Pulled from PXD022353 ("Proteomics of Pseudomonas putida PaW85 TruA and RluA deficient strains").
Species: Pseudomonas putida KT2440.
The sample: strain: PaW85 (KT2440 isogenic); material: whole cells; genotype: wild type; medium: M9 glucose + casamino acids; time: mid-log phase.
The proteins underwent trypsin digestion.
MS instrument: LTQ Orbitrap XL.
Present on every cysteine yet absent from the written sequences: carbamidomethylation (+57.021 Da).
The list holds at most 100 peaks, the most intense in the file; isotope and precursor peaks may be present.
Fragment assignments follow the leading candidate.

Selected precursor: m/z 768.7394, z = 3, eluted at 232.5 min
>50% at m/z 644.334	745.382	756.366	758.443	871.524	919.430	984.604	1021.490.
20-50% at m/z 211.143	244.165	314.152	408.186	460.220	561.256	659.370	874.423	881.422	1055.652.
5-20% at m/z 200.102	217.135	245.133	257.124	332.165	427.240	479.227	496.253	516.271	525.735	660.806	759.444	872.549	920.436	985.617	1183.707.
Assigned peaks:
m/z 659.370: y6
m/z 758.443: y7
m/z 871.524: y8
m/z 984.604: y9
m/z 1055.652: y10
m/z 1183.707: y11
m/z 257.124: b2
m/z 496.253: b5
m/z 756.366: b7
m/z 919.430: b8
m/z 408.186: b4-17
m/z 479.227: b5-17
m/z 200.102: int. AQ
m/z 759.444: y7+i
m/z 920.436: b8+i
Best hit: QQPAAPYYMAQAILVQEAAIK - 50% or QQPAAPYYMAQAILVQEAALK - 50%
I/L variants: identical fragment masses.
Measured neutral mass: 2303.196 Da